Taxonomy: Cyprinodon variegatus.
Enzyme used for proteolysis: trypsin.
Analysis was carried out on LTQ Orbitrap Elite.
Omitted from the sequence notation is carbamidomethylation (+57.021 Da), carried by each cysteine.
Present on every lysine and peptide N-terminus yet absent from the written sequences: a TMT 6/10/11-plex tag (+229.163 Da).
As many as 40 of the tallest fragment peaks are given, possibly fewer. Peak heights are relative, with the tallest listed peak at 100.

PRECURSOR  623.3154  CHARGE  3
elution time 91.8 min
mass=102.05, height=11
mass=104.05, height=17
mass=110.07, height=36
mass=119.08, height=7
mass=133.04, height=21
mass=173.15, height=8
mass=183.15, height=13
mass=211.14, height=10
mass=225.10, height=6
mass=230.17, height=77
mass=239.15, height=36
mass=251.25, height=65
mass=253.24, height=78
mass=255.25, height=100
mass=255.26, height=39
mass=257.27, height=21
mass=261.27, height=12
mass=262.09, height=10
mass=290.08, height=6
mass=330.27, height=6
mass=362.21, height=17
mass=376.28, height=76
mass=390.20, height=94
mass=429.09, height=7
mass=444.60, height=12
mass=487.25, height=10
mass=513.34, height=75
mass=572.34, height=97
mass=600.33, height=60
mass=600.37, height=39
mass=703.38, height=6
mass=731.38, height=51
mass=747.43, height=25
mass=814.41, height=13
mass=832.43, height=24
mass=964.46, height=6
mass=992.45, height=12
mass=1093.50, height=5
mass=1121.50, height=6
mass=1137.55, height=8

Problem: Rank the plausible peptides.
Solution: CPIMTCEFSHK (prob. 0.99)

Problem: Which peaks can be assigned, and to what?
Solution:
y1 376.28
y2 513.34
y3 600.37
y4 747.43
y7 1137.55
b1 390.20
b2 487.25
b3 600.33
b4 731.38
b5 832.43
b6 992.45
b7 1121.50
b5-H2O 814.41
a1 362.21
a3 572.34
a4 703.38
a6 964.46
a7 1093.50
int. PI-CO 183.15
int. PI 211.14
int. SH 225.10
int. TC 262.09
int. CE 290.08
immonium E 102.05
immonium M 104.05
immonium H 110.07
immonium C(cam) 133.04
cleaved tag 230.17

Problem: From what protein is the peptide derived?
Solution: Fetuin B (A0A3Q2EC03), residues 221 to 231.

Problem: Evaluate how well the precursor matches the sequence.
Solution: theoretical_mz=623.3138; error=+2.5 ppm.

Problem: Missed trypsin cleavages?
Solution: It has none.

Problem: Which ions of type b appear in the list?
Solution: b1, b2, b3, b4, b5, b6 and b7.